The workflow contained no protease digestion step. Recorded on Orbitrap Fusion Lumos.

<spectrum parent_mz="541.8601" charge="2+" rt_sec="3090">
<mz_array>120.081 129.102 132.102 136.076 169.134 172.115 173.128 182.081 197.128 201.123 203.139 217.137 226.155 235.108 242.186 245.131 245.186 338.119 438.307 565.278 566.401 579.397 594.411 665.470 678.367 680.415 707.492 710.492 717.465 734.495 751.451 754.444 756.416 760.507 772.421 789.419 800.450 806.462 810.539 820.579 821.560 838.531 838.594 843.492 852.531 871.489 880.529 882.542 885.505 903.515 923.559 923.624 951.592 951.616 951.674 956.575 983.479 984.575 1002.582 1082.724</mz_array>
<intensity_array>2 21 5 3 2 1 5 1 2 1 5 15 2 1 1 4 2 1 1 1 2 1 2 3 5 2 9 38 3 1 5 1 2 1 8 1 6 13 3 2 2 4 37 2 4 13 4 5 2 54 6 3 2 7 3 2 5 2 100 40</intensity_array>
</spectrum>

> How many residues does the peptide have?
The peptide is 9 residues long.

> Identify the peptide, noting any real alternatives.
- MIKPRIVLL: 99%

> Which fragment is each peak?
y1 at 132.102, y2 at 245.186, y6 at 710.492, y7 at 838.594, y8 at 951.674, b2 at 245.131, b7 at 838.531, b8 at 951.616, y7-NH3 at 821.560, a2 at 217.137, a7 at 810.539, a8 at 923.624, internal PRIVL at 579.397

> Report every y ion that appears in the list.
y1, y2, y6, y7 and y8.

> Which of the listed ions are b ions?
b2, b7 and b8.